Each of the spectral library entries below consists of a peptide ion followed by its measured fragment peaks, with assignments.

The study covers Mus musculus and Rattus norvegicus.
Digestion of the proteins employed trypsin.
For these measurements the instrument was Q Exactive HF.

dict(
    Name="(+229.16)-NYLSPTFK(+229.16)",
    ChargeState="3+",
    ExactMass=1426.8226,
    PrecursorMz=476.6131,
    mass=np.array([120.080, 136.075, 147.112, 157.096, 167.080, 171.112, 173.149, 175.118, 181.096, 188.158, 230.169, 273.210, 301.205, 316.216, 344.211, 354.198, 361.222, 376.273, 386.293, 400.273, 414.289, 479.279, 507.273, 523.341, 527.372, 547.342, 567.331, 585.873, 592.363, 620.356, 624.388, 634.371, 679.393, 689.378, 693.446, 703.428, 707.389, 721.441, 731.425, 808.470]),
    rel_int=np.array([40, 23, 7, 6, 8, 14, 9, 11, 6, 7, 100, 14, 51, 29, 90, 10, 11, 69, 6, 22, 42, 48, 95, 62, 36, 19, 8, 6, 11, 47, 34, 35, 9, 21, 26, 6, 37, 20, 7, 7]),
    ion=["immonium F", "immonium Y", "", "", "", "", "", "", "", "", "whole tag", "", "", "a1", "b1", "", "y4++", "y1", "", "", "", "a2", "b2", "y2", "", "", "", "", "a3", "b3", "y3", "", "a4", "b4-H2O", "", "y4-H2O", "b4", "y4", "", "y5"]
)
P(correct): 0.99

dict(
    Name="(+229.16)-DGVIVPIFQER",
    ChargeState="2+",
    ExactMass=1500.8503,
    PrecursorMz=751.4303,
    mass=np.array([115.086, 116.070, 120.080, 158.092, 165.101, 175.118, 183.148, 188.159, 211.143, 226.117, 230.169, 244.128, 269.123, 272.122, 273.211, 276.133, 287.133, 304.159, 345.195, 374.221, 402.216, 473.289, 501.284, 586.369, 614.368, 628.419, 713.435, 742.423, 742.919, 772.395, 789.419, 888.488, 923.573, 1001.571, 1157.662, 1272.688, 1327.735, 1343.733, 1344.729, 1346.736]),
    rel_int=np.array([8, 13, 39, 18, 8, 51, 36, 9, 30, 7, 39, 7, 9, 7, 15, 12, 9, 7, 45, 11, 58, 71, 100, 17, 84, 11, 64, 8, 8, 8, 35, 17, 14, 26, 33, 11, 8, 14, 33, 19]),
    ion=["", "", "immonium F", "y1-NH3", "", "y1", "PI-CO internal", "", "PI internal", "", "whole tag", "", "", "", "", "FQ internal", "y2-NH3", "y2", "b1", "a2", "b2", "a3", "b3", "a4", "b4", "", "b5", "parent-H2O++", "parent-NH3++", "y6-NH3", "y6", "y7", "b7", "y8", "y10", "", "b10", "", "", ""]
)
P(correct): 0.99

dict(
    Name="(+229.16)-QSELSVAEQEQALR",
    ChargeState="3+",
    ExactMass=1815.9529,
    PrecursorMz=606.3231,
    mass=np.array([110.071, 155.080, 158.091, 159.112, 169.132, 173.091, 175.118, 201.086, 212.102, 230.169, 240.096, 258.107, 271.175, 288.201, 329.143, 330.231, 358.226, 359.210, 359.238, 369.138, 376.273, 378.706, 427.248, 428.240, 445.259, 487.297, 546.306, 574.300, 616.338, 687.383, 727.371, 744.395, 746.419, 756.405, 774.415, 873.437, 873.492, 944.469, 1054.535, 1055.538]),
    rel_int=np.array([14, 10, 12, 12, 12, 11, 44, 13, 11, 75, 34, 17, 11, 13, 12, 12, 39, 12, 20, 17, 19, 27, 11, 11, 35, 37, 34, 100, 43, 60, 12, 42, 11, 93, 73, 27, 12, 57, 11, 12]),
    ion=["", "", "y1-NH3", "", "", "AE-CO internal", "y1", "AE internal", "", "whole tag", "EQ-H2O internal", "EQ internal", "y2-NH3", "y2", "AEQ internal", "a1", "b1", "", "y3", "", "", "", "b2-H2O", "", "b2", "y4", "a3", "b3", "y5", "b4", "y6-NH3", "y6", "a5", "b5-H2O", "b5", "y7", "", "y8", "", ""]
)
P(correct): 0.99